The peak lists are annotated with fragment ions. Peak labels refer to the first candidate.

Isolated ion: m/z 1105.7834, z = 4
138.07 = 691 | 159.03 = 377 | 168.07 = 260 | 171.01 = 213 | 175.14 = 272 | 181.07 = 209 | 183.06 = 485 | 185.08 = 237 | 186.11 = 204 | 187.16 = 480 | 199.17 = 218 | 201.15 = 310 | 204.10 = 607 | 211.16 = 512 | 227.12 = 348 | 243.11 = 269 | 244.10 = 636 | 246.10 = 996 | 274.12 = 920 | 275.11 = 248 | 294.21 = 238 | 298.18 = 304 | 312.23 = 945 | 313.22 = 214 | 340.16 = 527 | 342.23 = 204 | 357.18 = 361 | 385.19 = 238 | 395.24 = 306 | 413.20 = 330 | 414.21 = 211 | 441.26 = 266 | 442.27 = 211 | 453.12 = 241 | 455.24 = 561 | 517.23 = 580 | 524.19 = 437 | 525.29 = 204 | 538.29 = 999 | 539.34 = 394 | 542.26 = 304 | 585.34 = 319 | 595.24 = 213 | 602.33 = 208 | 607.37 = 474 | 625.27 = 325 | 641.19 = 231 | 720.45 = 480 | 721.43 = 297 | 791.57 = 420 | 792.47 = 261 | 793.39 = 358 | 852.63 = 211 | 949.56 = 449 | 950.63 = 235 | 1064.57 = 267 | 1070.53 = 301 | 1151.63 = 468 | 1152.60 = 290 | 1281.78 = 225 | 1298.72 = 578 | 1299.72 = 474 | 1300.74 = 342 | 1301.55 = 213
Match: no reliable match

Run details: The biological source of the sample is Mus musculus. Acquired on Orbitrap Fusion Lumos. Low-resolution MS/MS; allow 0.5 m/z on fragment masses.